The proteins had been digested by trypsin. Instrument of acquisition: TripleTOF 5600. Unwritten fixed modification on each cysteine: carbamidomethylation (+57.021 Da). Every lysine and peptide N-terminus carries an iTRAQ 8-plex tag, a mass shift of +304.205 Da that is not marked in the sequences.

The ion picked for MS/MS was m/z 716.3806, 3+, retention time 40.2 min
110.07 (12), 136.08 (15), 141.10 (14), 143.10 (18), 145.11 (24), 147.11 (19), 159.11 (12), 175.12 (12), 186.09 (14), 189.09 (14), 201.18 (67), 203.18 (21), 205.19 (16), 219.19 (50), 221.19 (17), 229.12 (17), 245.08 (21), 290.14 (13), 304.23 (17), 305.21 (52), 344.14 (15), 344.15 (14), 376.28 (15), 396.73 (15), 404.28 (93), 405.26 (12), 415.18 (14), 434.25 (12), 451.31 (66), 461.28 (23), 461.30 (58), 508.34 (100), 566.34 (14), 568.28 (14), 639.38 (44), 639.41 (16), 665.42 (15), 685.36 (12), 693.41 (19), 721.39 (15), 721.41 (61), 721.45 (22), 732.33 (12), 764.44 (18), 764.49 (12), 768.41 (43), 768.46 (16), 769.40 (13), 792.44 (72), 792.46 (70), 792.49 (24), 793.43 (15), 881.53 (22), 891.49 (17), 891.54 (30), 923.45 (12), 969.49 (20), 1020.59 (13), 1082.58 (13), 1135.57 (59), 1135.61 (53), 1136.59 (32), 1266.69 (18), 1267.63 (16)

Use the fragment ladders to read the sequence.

The neutral mass calculated from the precursor m/z 716.3806 and charge 3+ is 2146.120 Da.

Series: y; read from: C-terminus; start: water plus a proton (19.018):
y1 451.31: +432.29 = K(+304.21)
y2 508.34: +57.03 = G
y3 639.38: +131.04 = M
y4 768.41: +129.03 = E
The whole peptide (MH+) lies 1378.72 above the last y ion, matching a gap of unknown composition

b ions: N-terminus first, starting mass one proton (1.007):
b1 404.28: +403.27 = V with the terminal +304.21
b2 461.30: +57.02 = G
b4 721.41: +260.11 = a gap that could be L/I + M(+15.99), or P + Y
b5 792.46: +71.05 = A
b6 891.54: +99.08 = V
b7 1020.59: +129.05 = E
b8 1135.61: +115.02 = D

Joining the ladders at b 1135.61 and y 768.41: 244.11 = a gap that could be F + P, or L/I + M

What the steps support is VG<260.11>AVED<244.11>EMGK; they leave the rest open.

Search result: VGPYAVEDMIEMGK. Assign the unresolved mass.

PY weighs 260.116, for the gap of 260.11.
MI weighs 244.125, for the gap of 244.11.
Total: 2146.126 Da calculated, 2146.120 Da from the precursor.

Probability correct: 0.99
Identified fragments:
ion	m/z
imm Y	136.08
cleaved tag	305.21
b1	404.28
internal AVED	415.18
y1	451.31
b2	461.30
y2	508.34
y3	639.38
b4	721.41
y4	768.41
b5	792.46
b6	891.54
b7	1020.59
b8	1135.61